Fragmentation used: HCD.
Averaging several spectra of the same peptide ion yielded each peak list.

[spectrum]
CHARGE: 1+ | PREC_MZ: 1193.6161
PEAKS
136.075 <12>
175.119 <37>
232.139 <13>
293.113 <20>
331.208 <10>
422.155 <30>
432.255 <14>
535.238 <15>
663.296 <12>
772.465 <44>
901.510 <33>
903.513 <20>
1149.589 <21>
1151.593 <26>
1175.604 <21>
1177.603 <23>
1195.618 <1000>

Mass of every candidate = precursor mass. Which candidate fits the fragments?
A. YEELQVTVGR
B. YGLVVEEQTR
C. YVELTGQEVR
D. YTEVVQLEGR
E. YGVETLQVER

A; YEELQVTVGR. Matched b and y ions: 10 for A, 1 for B, 1 for C, 2 for D and 1 for E.

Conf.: very high, 99%
Fragment matches: 136.075 Imm-Y, 175.119 y1, 232.139 y2, 293.113 b2, 331.208 y3, 422.155 b3, 432.255 y4, 535.238 b4, 663.296 b5, 772.465 y7, 901.510 y8, 1175.604 prec-H2O